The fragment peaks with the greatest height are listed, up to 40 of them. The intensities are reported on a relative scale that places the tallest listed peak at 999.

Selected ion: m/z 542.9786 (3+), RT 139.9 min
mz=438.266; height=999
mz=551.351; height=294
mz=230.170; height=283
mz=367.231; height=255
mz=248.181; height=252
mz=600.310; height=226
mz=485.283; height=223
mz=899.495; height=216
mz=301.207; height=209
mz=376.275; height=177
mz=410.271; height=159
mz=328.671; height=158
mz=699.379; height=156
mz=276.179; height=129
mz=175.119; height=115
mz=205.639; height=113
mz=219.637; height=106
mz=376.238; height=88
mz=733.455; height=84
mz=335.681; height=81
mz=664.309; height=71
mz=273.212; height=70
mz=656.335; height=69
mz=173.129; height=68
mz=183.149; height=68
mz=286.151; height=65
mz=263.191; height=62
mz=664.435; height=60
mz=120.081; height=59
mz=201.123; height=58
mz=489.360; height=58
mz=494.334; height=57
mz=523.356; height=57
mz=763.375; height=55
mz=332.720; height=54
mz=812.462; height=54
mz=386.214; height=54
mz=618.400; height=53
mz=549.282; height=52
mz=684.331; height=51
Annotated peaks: {"y1 +R": 175.119, "y4 +VM[Oxidation]Q": 549.282, "y5 +D": 664.309, "y6 +V": 763.375, "b1 +[TMT6plex]-A": 301.207, "b2 +H": 438.266, "b2²⁺": 219.637, "b3 +L": 551.351, "b3²⁺": 276.179, "b4 +L": 664.435, "b4²⁺": 332.720, "b5²⁺ +S": 376.238, "y2-NH3": 286.151, "y3-CH4SO": 386.214, "y4-CH4SO": 485.283, "y5-CH4SO": 600.310, "y6-CH4SO": 699.379, "y7-CH4SO": 812.462, "y8-CH4SO": 899.495, "b5-H2O": 733.455, "b5-H2O²⁺": 367.231, "a1": 273.212, "a2": 410.271, "a3": 523.356, "int LS-CO": 173.129, "int LS": 201.123, "cleaved tag": 230.170}
Putative peptide: [TMT6plex]-AHLLSLVDVM[Oxidation]QR, secure
Molecular formula: C68[13C]4H124N19[15N]O20S | Calculated monoisotopic mass: 1625.9126 Da | Mass error: +0.8 ppm | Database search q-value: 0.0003 | Observed mass: 1625.914 Da

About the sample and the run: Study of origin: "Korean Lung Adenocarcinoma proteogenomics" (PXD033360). Biological source: Homo sapiens. Conditions of this sample: material: lung tissue; clinical group: never-smoker lung adenocarcinoma without EGFR or ALK alteration; extract: tryptic peptides, high-pH reversed-phase fraction, global proteome; fraction: 20. Protease used: trypsin. Acquired on Q Exactive with HCD.